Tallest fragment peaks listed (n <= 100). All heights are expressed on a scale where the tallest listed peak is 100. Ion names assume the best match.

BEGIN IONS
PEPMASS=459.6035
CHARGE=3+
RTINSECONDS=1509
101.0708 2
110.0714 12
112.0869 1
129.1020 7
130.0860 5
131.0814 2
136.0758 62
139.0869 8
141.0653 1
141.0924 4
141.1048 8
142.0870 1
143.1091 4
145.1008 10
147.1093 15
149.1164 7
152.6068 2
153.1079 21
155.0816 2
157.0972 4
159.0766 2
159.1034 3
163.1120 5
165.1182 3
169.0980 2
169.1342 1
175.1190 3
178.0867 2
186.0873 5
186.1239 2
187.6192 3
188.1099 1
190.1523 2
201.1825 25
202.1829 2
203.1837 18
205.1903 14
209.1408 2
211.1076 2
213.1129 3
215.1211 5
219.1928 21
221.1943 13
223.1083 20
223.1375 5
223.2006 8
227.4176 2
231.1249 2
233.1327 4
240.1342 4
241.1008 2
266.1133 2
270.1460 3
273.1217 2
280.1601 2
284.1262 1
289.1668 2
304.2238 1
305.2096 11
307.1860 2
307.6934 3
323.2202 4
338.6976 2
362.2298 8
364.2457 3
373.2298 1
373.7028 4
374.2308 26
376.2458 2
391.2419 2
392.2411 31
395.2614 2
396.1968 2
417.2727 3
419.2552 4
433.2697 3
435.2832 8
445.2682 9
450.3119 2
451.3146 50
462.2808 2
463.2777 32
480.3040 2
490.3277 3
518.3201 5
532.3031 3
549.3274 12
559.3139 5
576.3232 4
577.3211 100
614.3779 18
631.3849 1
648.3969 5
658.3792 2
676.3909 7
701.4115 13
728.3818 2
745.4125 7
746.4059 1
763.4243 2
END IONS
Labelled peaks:
mz,ion
577.3211,b3
136.0758,Imm-Y
451.3146,y1
463.2777,b2
392.2411,b1
614.3779,y2
701.4115,y3
549.3274,a3
305.2096,whole tag
445.2682,b2-H2O
435.2832,a2
676.3909,b4
745.4125,b5-H2O
648.3969,a4
186.0873,int(AN)
559.3139,b3-H2O
307.6934,y2^2
364.2457,a1
658.3792,b4-H2O
763.4243,b5
746.4059,b5-NH3
ID: [+304.2054]-SANVSYK[+304.2054]
Posterior probability: 99%
Modifications: an iTRAQ 8-plex tag on the N-terminus and an iTRAQ 8-plex tag on K7; Molecular formula: C47[13C]14H101N15[15N]2O18; Precursor mass error: -2.5 ppm; Bonds covered: 6 of 6; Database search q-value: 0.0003; Neutral mass: 1375.789 Da

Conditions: This sample is of Capra hircus origin. Recorded for this sample: strain: Anhui white goat; material: ovary; itraq mix: prepubertal and pubertal ovaries. The digestion used trypsin. Recorded on Q Exactive HF.